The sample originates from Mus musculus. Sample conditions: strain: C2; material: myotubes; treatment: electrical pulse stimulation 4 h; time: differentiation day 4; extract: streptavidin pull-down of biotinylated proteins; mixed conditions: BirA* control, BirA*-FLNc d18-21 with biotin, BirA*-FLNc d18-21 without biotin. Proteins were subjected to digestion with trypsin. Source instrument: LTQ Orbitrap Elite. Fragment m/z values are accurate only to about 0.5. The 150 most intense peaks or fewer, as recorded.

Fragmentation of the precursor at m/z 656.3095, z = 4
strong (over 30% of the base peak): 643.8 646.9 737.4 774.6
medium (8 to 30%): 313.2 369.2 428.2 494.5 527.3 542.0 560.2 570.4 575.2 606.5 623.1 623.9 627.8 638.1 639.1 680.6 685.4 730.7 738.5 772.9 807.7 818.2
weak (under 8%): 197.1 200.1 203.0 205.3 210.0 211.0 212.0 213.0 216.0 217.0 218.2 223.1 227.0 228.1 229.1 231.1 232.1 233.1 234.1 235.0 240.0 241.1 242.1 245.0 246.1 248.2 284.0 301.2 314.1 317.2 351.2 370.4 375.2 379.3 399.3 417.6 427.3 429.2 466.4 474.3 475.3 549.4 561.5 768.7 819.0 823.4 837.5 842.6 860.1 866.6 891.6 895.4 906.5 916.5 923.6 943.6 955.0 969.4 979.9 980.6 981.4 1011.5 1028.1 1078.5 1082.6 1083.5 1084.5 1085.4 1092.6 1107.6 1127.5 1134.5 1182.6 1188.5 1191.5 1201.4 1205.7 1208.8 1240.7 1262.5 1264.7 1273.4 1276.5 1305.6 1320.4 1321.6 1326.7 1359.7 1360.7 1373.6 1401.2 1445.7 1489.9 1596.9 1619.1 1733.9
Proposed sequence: DSVMHQK[+8.0142]DEALDEENK[+8.0142]PGGQQDK[+8.0142] - confident, 99%
Modifications: a heavy SILAC label on K7, a heavy SILAC label on K16 and a heavy SILAC label on K23 | Chemical formula: C87[13C]18H168N26[15N]6O43S | Mass error: -0.0 ppm | Backbone bonds with an ion: 9 of 22 | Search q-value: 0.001 | Source protein: Microtubule-associated protein 1A (Map1a, Q9QYR6) | Protein's organism: Mus musculus | Residues whose order the peaks leave open: D1-S2, Q6-D8, L11-E14, N15-K16, P17-K23
Interpreted peaks: 737.4 = y7; 369.2 = y7(2+); 494.5 = y9(2+); 772.9 = y14(2+); 837.5 = y15(2+); 685.4 = y18(3+); 730.7 = y19(3+); 774.6 = y20(3+); 807.7 = y21(3+); 570.4 = b5; 475.3 = b8(2+); 575.2 = b10(2+); 818.2 = b14(2+); 943.6 = b16(2+); 969.4 = y9-H2O; 284.0 = b3-H2O; 866.6 = b15-H2O(2+); 1011.5 = b18-H2O(2+); 623.1 = b11-H2O(2+) or y11(2+); 738.5 = y7 13C